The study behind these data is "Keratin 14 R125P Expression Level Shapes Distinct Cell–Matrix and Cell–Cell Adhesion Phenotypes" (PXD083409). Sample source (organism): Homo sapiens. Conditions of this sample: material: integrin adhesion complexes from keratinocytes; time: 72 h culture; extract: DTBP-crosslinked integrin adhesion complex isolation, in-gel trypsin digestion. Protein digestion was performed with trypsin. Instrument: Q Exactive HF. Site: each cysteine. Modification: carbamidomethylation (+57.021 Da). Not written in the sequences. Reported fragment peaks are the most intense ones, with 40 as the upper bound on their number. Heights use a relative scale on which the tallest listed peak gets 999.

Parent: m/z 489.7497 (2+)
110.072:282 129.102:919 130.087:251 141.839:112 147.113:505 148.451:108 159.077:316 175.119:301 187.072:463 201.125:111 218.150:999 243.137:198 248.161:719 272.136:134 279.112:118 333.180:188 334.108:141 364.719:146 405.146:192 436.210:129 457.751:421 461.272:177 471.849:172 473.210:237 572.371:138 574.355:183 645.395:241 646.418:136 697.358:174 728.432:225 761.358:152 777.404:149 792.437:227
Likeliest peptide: GEM(ox)ALKDAK 99%
Formula: C40H71N11O15S; Mass error: -0.3 ppm; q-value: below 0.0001; Measured neutral mass: 977.485 Da
Ions assigned: 129.102 = y1-H2O; 130.087 = y1-NH3; 147.113 = y1; 159.077 = a2; 187.072 = b2; 201.125 = y2-NH3; 218.150 = y2; 333.180 = y3; 334.108 = b3; 405.146 = b4; 457.751 = p-CH4SO 2+; 461.272 = y4; 574.355 = y5; 645.395 = y6; 697.358 = b7-CH4SO; 728.432 = y7-CH4SO; 761.358 = b7; 792.437 = y7